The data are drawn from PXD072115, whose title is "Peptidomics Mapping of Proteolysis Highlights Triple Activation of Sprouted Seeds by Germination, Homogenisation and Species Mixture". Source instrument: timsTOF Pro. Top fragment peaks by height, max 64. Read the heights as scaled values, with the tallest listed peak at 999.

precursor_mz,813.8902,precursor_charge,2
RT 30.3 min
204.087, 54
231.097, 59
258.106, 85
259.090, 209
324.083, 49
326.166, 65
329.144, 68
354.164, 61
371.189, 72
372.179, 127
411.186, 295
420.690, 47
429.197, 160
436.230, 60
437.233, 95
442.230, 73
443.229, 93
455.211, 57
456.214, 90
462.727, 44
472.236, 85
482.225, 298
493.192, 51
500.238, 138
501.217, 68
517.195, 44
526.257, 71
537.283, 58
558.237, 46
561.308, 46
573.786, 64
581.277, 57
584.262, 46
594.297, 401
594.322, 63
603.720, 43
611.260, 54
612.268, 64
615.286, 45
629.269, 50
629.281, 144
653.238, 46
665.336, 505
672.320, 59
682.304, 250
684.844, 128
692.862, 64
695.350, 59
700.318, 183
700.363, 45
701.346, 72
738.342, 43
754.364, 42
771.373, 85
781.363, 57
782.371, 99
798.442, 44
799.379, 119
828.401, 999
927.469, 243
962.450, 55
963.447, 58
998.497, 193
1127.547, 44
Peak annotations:
436.230: y3 +NFR
537.283: y4 +T
594.297: y5 +G
665.336: y6 +A
828.401: y7 +Y
927.469: y8 +V
998.497: y9 +A
1127.547: y10 +E
684.844: y13²⁺ +LGA
259.090: b2 +EE
372.179: b3 +L
429.197: b4 +G
500.238: b5 +A
629.281: b6 +E
700.318: b7 +A
799.379: b8 +V
962.450: b9 +Y
354.164: b3-H2O
411.186: b4-H2O
482.225: b5-H2O
611.260: b6-H2O
682.304: b7-H2O
781.363: b8-H2O
231.097: a2
672.320: a7
258.106: GAE internal
329.144: GAEA internal
963.447: b9 M+1
Ranking: {"EELGAEAVYAGTNFR": "99%"}
Molecular formula: C71H107N19O25; Calculated monoisotopic mass: 1625.7686 Da; Error: -1.7 ppm; Bond coverage: 11 of 14; Taxon: Cicer arietinum; Order taken from the database: N13-R15